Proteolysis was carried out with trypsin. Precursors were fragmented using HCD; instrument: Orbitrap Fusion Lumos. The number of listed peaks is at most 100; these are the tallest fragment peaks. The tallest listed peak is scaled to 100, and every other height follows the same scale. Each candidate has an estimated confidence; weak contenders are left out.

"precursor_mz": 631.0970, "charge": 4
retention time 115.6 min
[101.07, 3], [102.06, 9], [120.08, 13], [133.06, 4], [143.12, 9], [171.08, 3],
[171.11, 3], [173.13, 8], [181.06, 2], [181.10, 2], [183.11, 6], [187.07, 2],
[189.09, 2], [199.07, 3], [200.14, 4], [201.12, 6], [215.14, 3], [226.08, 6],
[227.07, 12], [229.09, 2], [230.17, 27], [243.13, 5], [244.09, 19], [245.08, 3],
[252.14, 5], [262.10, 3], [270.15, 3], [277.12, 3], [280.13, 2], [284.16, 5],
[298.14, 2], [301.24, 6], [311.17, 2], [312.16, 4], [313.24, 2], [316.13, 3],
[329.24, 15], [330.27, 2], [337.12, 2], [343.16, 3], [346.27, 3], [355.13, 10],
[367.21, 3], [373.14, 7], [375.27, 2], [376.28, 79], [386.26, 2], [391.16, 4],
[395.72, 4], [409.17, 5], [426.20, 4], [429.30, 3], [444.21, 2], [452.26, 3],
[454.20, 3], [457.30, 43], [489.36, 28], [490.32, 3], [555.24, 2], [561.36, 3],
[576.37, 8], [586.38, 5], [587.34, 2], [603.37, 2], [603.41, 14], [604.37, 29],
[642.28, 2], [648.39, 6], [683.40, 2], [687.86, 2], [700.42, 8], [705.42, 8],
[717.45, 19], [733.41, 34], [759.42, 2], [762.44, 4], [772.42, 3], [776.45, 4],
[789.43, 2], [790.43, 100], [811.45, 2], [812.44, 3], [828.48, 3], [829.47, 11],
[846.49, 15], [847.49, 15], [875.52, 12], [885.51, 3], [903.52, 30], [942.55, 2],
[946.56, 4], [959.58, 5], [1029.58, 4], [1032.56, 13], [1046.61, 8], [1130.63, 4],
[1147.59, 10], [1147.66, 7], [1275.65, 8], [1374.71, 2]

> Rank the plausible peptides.
(tmt)-VQFEGIEDQVTSLENNLK(tmt) (99%)

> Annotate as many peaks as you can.
101.07: imm Q, 102.06: imm E, 120.08: imm F, 143.12: int GI-28, 171.08: int TS-18, 171.11: int GI, 173.13: int VT-28, 183.11: int VT-18, 187.07: int EG, 189.09: int TS, 201.12: int VT, 215.14: int IE-28, 227.07: int ED-18, 229.09: int NN, 230.17: intact tag, 243.13: int IE, 244.09: int DQ, 245.08: int ED, 277.12: int FE, 301.24: a1, 329.24: b1, 343.16: int DQV, 355.13: int EDQ-18, 373.14: int EDQ, 376.28: y1, 429.30: a2, 444.21: int DQVT, 457.30: b2, 489.36: y2, 576.37: a3, 586.38: y3-17, 587.34: b3-17, 603.41: y3, 604.37: b3, 700.42: y4-17, 705.42: a4, 717.45: y4, 733.41: b4, 762.44: a5, 772.42: b5-18, 790.43: b5, 828.48: y5-18, 829.47: y5-17, 846.49: y5, 847.49: y5 M+1, 875.52: a6, 885.51: b6-18, 903.52: b6, 942.55: y6-17, 959.58: y6, 1029.58: y7-17, 1032.56: b7, 1046.61: y7, 1130.63: y8-17, 1147.59: b8, 1147.66: y8, 1275.65: b9, 1374.71: b10

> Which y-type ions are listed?
y1, y2, y3, y4, y5, y6, y7 and y8.

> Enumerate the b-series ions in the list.
b1, b2, b3, b4, b5, b6, b7, b8, b9 and b10.

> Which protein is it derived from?
Efflux transporter, RND family, MFP subunit (Dhaf_4521, B8FWM4), residues 148 to 165.

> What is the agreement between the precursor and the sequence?
Calc. m/z 631.0942, error +4.4 ppm.